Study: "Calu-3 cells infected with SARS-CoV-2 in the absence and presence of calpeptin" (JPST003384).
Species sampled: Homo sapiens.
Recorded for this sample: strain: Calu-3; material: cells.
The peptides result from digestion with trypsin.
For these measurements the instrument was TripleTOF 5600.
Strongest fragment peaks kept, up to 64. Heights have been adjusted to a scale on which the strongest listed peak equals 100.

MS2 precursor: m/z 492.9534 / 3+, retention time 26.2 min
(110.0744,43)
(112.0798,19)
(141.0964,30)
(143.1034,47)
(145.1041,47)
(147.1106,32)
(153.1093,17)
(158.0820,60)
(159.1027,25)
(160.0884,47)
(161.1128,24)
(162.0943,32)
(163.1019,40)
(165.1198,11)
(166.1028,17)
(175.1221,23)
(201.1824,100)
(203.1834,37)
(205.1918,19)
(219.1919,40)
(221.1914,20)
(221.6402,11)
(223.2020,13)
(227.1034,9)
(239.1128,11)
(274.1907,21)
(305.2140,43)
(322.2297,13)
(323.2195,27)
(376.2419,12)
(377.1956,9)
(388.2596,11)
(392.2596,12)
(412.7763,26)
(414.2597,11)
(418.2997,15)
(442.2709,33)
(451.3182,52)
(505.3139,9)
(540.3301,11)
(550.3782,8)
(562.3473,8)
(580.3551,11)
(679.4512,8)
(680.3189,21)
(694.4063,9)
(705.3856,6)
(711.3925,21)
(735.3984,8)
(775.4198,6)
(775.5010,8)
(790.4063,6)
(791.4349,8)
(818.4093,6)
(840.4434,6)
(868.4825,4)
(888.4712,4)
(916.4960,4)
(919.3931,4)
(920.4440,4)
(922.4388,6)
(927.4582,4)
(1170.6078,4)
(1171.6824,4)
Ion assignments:
451.3182	y1
550.3782	y2
775.5010	y4
388.2596	y4 2+
442.2709	b1
221.6402	b1 2+
927.4582	b5
305.2140	intact tag
Top candidate: (itraq8)-HMEPQVK(itraq8) (prob. 90%)
Theoretical neutral mass: 1475.8380 Da | Matched intensity: 14% | Backbone bonds with an ion: 4 of 6 | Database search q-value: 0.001 | From protein: Mitochondrial import inner membrane translocase subunit TIM14 (DNAJC19, Q96DA6) | Protein positions: 28-34 | Precursor neutral mass: 1475.838 Da